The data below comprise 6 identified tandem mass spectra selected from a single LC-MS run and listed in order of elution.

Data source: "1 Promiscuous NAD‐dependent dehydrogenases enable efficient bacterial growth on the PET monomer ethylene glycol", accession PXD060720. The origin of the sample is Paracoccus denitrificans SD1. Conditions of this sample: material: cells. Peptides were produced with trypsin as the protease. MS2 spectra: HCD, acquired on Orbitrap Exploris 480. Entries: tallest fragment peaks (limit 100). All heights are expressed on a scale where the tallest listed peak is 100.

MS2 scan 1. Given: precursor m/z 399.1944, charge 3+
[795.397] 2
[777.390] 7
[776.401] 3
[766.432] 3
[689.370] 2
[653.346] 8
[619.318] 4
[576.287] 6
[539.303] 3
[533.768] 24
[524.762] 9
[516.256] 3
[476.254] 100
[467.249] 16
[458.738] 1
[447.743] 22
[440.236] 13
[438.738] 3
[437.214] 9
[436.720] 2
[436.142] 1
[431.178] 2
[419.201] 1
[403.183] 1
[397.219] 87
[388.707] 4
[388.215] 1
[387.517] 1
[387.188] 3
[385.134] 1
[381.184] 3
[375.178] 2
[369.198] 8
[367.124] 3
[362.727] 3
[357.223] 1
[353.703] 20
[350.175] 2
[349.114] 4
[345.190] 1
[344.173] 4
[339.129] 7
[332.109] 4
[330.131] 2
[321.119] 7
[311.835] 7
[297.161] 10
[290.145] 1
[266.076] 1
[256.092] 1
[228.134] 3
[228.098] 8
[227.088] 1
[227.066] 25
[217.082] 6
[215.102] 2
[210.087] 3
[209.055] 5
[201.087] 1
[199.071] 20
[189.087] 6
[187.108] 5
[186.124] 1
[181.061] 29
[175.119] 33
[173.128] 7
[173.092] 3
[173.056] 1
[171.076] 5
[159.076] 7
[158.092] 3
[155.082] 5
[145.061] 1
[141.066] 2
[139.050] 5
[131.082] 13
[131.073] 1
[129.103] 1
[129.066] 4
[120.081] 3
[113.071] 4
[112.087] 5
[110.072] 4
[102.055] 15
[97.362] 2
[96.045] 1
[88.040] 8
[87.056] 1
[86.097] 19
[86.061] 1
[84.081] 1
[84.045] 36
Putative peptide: EDGTSIRFDR - very strong
Protein match: Large ribosomal subunit protein uL14 (rplN, A1B037)
Species: Paracoccus denitrificans
What each peak is:
| m/z | ion |
|---|---|
| 476.254 | y8++ |
| 397.219 | y6++ |
| 84.045 | immonium E-H2O |
| 175.119 | y1 |
| 227.066 | b2-H2O |
| 533.768 | y9++ |
| 447.743 | y7++ |
| 353.703 | y5++ |
| 86.097 | immonium L/I |
| 467.249 | y8-H2O++ |
| 102.055 | a1 |
| 131.082 | internal-GT-CO |
| 297.161 | y4++ |
| 437.214 | y3 |
| 524.762 | y9-H2O++ |
| 88.040 | immonium D |
| 159.076 | internal-GT |
| 576.287 | y4-NH3 |
| 217.082 | a2 |
| 189.087 | internal-TS |
| 171.076 | internal-TS-H2O |
| 112.087 | immonium R-NH3 |
| 388.707 | y6-NH3++ |
| 120.081 | immonium F |
| 776.401 | y6-NH3 |
| 438.738 | y7-H2O++ |
| 158.092 | y1-NH3 |
| 689.370 | y5-NH3 |
| 141.066 | internal-GT-H2O |
| 388.215 | y6-H2O++ |
| 419.201 | y3-H2O |
| 173.056 | internal-DG |
| 345.190 | y5-NH3++ |
| 290.145 | y2 |
| 357.223 | internal-SIR |
| 145.061 | internal-DG-CO |
| 385.134 | b4-H2O |
Likely co-fragmented peptide: TDDVINVAGHR, 3+, precursor 399.54. Ions: b3 332.109, y3 369.198, b4 431.178, y4 440.236, y5 539.303, y6 653.346, y7 766.432

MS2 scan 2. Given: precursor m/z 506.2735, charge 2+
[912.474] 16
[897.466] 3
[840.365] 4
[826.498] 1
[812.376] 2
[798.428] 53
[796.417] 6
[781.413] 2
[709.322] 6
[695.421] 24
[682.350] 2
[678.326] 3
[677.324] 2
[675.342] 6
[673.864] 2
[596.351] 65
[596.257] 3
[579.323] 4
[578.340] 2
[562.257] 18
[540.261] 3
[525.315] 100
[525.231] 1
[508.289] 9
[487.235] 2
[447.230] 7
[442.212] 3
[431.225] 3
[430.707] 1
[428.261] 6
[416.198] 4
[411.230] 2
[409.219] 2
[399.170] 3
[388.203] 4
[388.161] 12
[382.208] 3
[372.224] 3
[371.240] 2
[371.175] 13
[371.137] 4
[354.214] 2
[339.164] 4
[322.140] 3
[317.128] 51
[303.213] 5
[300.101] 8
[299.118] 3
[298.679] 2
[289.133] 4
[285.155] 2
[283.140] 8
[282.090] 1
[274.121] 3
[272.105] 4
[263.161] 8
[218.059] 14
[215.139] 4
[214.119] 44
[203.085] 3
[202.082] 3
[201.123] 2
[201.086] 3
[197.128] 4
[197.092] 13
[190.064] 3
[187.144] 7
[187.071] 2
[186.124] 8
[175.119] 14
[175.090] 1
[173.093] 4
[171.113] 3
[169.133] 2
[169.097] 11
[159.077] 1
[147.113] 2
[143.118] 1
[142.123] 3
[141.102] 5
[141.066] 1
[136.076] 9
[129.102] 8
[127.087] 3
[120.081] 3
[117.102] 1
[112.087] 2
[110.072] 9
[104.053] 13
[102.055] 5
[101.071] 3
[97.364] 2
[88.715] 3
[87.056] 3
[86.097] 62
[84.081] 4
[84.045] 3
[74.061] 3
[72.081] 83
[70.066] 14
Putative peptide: VNCVAPGPVR - strong
Protein match: Short-chain dehydrogenase/reductase SDR (Pden_4822, A1BBI9)
Species: Paracoccus denitrificans
What each peak is:
| m/z | ion |
|---|---|
| 525.315 | y5 |
| 72.081 | immonium V |
| 596.351 | y6 |
| 798.428 | y8 |
| 317.128 | b3 |
| 214.119 | b2 |
| 695.421 | y7 |
| 912.474 | y9 |
| 175.119 | y1 |
| 70.066 | immonium P |
| 218.059 | internal-NC |
| 197.092 | b2-NH3 |
| 371.175 | internal-CVAP |
| 169.097 | internal-AP |
| 508.289 | y5-NH3 |
| 263.161 | y5++ |
| 300.101 | b3-NH3 |
| 186.124 | a2 |
| 428.261 | y4 |
| 141.102 | internal-AP-CO |
| 289.133 | a3 |
| 416.198 | b4 |
| 388.203 | a4 |
| 197.128 | internal-PV |
| 579.323 | y6-NH3 |
| 399.170 | b4-NH3 |
| 87.056 | immonium N |
| 203.085 | internal-CV |
| 171.113 | internal-VA |
| 190.064 | internal-NC-CO |
| 299.118 | b3-H2O |
| 274.121 | internal-CVA |
| 112.087 | immonium R-NH3 |
| 411.230 | y4-NH3 |
| 354.214 | y3-NH3 |
| 298.679 | y6++ |
| 169.133 | internal-PV-CO |
| 487.235 | b5 |
| 371.240 | y3 |
| 175.090 | internal-CV-CO |
| 143.118 | internal-VA-CO |

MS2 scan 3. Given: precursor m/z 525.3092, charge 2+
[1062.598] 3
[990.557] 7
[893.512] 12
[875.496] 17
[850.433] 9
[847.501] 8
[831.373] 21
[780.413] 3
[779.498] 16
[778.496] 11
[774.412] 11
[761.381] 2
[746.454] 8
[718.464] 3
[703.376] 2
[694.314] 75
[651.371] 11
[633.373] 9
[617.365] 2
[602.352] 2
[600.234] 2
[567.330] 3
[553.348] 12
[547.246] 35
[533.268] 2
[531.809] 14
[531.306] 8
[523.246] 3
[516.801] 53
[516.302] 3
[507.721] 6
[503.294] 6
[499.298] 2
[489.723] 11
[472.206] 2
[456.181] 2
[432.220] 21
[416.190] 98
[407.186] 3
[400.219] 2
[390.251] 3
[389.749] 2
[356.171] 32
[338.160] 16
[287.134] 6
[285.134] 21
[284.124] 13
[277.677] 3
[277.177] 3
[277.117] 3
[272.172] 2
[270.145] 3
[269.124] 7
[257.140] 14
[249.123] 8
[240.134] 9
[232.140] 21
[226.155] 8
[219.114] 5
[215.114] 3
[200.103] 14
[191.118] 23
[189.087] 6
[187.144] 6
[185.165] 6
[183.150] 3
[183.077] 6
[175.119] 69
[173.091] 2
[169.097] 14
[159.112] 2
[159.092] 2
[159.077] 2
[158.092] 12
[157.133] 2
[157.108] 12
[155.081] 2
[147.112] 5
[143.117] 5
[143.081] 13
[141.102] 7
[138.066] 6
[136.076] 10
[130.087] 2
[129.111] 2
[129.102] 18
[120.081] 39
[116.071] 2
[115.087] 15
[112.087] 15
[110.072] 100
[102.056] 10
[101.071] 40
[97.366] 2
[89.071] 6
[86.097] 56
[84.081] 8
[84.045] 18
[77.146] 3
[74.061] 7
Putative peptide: RLYTVIER - very strong
Protein match: ATP-dependent protease ATPase subunit HslU (hslU, A1B5T0)
Species: Paracoccus denitrificans
What each peak is:
| m/z | ion |
|---|---|
| 175.119 | y1 |
| 86.097 | immonium L/I |
| 516.801 | parent-NH3++ |
| 84.045 | immonium E-H2O |
| 875.496 | b7 |
| 112.087 | immonium R-NH3 |
| 158.092 | y1-NH3 |
| 893.512 | y7 |
| 157.108 | y1-H2O |
| 102.056 | immonium E |
| 136.076 | immonium Y |
| 633.373 | b5 |
| 847.501 | a7 |
| 746.454 | b6 |
| 74.061 | immonium T |
| 287.134 | y2-NH3 |
| 718.464 | a6 |
| 780.413 | y6 |
| 516.302 | parent-H2O++ |
| 617.365 | y5 |
| 129.111 | a1 |
| 400.219 | y3-NH3 |

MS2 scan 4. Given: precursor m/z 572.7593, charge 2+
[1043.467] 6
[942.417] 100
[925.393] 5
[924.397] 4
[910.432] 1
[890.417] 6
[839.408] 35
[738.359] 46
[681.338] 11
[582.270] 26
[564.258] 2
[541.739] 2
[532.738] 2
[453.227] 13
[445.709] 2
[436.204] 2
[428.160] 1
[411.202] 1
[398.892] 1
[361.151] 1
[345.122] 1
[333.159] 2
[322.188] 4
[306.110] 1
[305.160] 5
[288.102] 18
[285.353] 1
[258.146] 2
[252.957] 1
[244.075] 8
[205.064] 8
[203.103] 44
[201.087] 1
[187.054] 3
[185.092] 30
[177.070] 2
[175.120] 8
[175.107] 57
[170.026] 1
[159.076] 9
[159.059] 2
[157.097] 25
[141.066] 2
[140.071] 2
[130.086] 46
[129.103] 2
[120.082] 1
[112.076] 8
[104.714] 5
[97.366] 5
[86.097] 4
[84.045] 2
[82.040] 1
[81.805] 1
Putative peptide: TTCTGVEMFR - strong
Protein match: Elongation factor Tu (tuf1, A1B002)
Species: Paracoccus denitrificans
What each peak is:
| m/z | ion |
|---|---|
| 942.417 | y8 |
| 175.107 | a2 |
| 738.359 | y6 |
| 203.103 | b2 |
| 839.408 | y7 |
| 185.092 | b2-H2O |
| 582.270 | y4 |
| 157.097 | internal-GV |
| 288.102 | b3-H2O |
| 453.227 | y3 |
| 681.338 | y5 |
| 159.076 | internal-TG |
| 175.120 | y1 |
| 205.064 | internal-TC |
| 1043.467 | y9 |
| 305.160 | y2-NH3 |
| 925.393 | y8-NH3 |
| 322.188 | y2 |
| 187.054 | internal-TC-H2O |
| 177.070 | internal-TC-CO |
| 141.066 | internal-TG-H2O |
| 258.146 | internal-TGV |
| 436.204 | y3-NH3 |
| 84.045 | immonium E-H2O |
| 564.258 | y4-H2O |
| 129.103 | internal-GV-CO |
| 120.082 | immonium F |
| 411.202 | y7-H2O++ |
| 306.110 | b3 |
| 361.151 | internal-CTGV |

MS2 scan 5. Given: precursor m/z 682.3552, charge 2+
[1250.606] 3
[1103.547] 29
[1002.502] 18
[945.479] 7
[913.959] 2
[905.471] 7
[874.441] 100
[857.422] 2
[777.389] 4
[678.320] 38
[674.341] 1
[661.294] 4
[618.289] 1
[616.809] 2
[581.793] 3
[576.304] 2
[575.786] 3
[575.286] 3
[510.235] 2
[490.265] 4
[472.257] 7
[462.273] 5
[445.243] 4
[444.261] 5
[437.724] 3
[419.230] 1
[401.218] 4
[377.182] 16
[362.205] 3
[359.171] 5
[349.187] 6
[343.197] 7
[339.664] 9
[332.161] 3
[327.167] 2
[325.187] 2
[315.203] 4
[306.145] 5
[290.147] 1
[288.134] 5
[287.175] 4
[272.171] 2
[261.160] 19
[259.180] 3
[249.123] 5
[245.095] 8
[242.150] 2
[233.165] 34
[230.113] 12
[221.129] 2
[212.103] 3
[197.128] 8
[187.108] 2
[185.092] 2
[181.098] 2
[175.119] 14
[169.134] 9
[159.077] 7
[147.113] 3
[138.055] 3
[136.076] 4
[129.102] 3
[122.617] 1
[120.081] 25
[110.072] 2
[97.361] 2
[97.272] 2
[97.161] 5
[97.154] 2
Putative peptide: IFTGAPVPAGYDR - very strong
Protein match: Molybdopterin molybdenumtransferase (Pden_2141, A1B3Y9)
Species: Paracoccus denitrificans
What each peak is:
| m/z | ion |
|---|---|
| 874.441 | y8 |
| 678.320 | y6 |
| 233.165 | a2 |
| 1103.547 | y11 |
| 120.081 | immonium F |
| 261.160 | b2 |
| 1002.502 | y10 |
| 377.182 | internal-FTGA |
| 175.119 | y1 |
| 230.113 | internal-TGA |
| 169.134 | internal-PV-CO |
| 339.664 | y6++ |
| 197.128 | internal-PV |
| 945.479 | y9 |
| 159.077 | internal-TG |
| 472.257 | b5-H2O |
| 288.134 | internal-FTG-H2O |
| 249.123 | internal-FT |
| 306.145 | internal-FTG |
| 462.273 | a5 |
| 661.294 | y6-NH3 |
| 777.389 | y7 |
| 490.265 | b5 |
| 136.076 | immonium Y |
| 401.218 | b4-H2O |
| 362.205 | b3 |
| 437.724 | y8++ |
| 1250.606 | y12 |
| 212.103 | internal-TGA-H2O |
| 616.809 | y12-H2O++ |
| 221.129 | internal-FT-CO |
| 510.235 | y4 |
| 857.422 | y8-NH3 |
| 327.167 | internal-TGAP |
| 325.187 | internal-GAPV |
| 419.230 | b4 |
| 290.147 | y2 |

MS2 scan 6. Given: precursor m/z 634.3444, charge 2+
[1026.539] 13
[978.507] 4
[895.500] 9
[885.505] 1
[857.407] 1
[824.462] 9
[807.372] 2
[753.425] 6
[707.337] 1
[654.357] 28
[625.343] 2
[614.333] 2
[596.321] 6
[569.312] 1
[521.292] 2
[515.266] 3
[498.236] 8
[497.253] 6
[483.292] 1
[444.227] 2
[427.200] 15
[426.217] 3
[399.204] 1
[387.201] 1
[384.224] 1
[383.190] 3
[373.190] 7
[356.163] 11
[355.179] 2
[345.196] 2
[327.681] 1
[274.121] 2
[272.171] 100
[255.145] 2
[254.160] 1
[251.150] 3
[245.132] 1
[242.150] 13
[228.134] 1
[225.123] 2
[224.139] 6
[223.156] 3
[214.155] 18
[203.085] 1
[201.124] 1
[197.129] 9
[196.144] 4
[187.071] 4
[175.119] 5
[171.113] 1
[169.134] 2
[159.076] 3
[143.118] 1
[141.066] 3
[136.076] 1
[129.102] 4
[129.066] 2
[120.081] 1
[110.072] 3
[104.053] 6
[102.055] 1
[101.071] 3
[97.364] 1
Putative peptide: QLMAAVPVADPR - very strong
Protein match: Glutathione import ATP-binding protein GsiA (Pden_0609, A1AZM7)
Species: Paracoccus denitrificans
What each peak is:
| m/z | ion |
|---|---|
| 272.171 | y2 |
| 654.357 | y6 |
| 214.155 | a2 |
| 427.200 | b4-NH3 |
| 242.150 | b2 |
| 1026.539 | y10 |
| 356.163 | b3-NH3 |
| 895.500 | y9 |
| 197.129 | internal-VP |
| 824.462 | y8 |
| 498.236 | b5-NH3 |
| 373.190 | b3 |
| 753.425 | y7 |
| 224.139 | b2-H2O |
| 104.053 | immonium M |
| 497.253 | b5-H2O |
| 596.321 | b6-H2O |
| 175.119 | y1 |
| 187.071 | internal-AD |
| 978.507 | b10-H2O |
| 383.190 | internal-PVAD |
| 101.071 | a1 |
| 426.217 | b4-H2O |
| 159.076 | internal-AD-CO |
| 515.266 | b5 |
| 274.121 | internal-MAA |
| 255.145 | y2-NH3 |
| 355.179 | b3-H2O |
| 169.134 | internal-VP-CO |
| 345.196 | a3 |
| 625.343 | parent-H2O++ |
| 444.227 | b4 |
| 225.123 | b2-NH3 |
| 614.333 | b6 |
| 203.085 | internal-MA |
| 387.201 | y3 |
| 171.113 | internal-AV |
| 327.681 | y6++ |
| 245.132 | internal-LM |
| 143.118 | internal-AV-CO |
| 254.160 | y2-H2O |